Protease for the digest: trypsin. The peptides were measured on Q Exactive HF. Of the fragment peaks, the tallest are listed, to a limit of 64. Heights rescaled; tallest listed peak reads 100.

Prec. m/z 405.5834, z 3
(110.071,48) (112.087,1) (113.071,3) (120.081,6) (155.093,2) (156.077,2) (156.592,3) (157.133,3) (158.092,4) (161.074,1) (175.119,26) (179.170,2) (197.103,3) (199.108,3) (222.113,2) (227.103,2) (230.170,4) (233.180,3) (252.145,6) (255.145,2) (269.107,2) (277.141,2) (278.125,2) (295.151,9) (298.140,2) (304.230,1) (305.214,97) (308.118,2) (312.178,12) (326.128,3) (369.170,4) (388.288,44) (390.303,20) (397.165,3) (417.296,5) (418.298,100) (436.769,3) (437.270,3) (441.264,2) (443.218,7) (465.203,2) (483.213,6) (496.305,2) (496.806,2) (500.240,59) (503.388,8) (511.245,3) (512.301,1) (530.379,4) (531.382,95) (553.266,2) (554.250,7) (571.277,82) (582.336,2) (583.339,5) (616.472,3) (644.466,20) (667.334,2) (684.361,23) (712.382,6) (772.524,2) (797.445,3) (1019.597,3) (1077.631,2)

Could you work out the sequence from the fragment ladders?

Precursor (3+) at m/z 405.5834: neutral mass 1213.728 Da.

y series read C-terminus first; origin at water plus a proton (19.018):
y1 175.119: +156.101 = R
y2 312.178: +137.059 = H
y3 443.218: +131.040 = M
y4 500.240: +57.022 = G
y5 571.277: +71.037 = A
y6 684.361: +113.084 = L/I
y7 797.445: +113.084 = L/I
Remaining mass between the last y ion and MH+: 417.29 = L/I with the terminal +304.21

In the b series, reading runs from the N-terminus and begins at a proton (1.007):
b1 418.298: +417.291 = L/I with the terminal +304.21
b2 531.382: +113.084 = L/I
b3 644.466: +113.084 = L/I
b(n) 772.524: +128.058 = a gap consistent with Q, or A + G
MH+ - H2O - last b ion: 424.20 = unidentified residues

The assignment is [TMTpro]-LLLAGMHR, and calculation gives its mass as 1213.729 Da. The steps do not tell L from I, so the letters chosen there are not shown by the ladders.

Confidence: 99%
Ions assigned: 110.071 [Imm-H], 112.087 [Imm-R-NH3], 156.592 [y2^2+], 158.092 [y1-NH3], 175.119 [y1], 222.113 [y3^2+], 269.107 [internal MH], 295.151 [y2-NH3], 305.214 [whole tag], 312.178 [y2], 326.128 [internal GMH], 390.303 [a1], 397.165 [internal AGMH], 418.298 [b1], 443.218 [y3], 483.213 [y4-NH3], 500.240 [y4], 503.388 [a2], 531.382 [b2], 554.250 [y5-NH3], 571.277 [y5], 616.472 [a3], 644.466 [b3], 667.334 [y6-NH3], 684.361 [y6], 772.524 [b5], 797.445 [y7]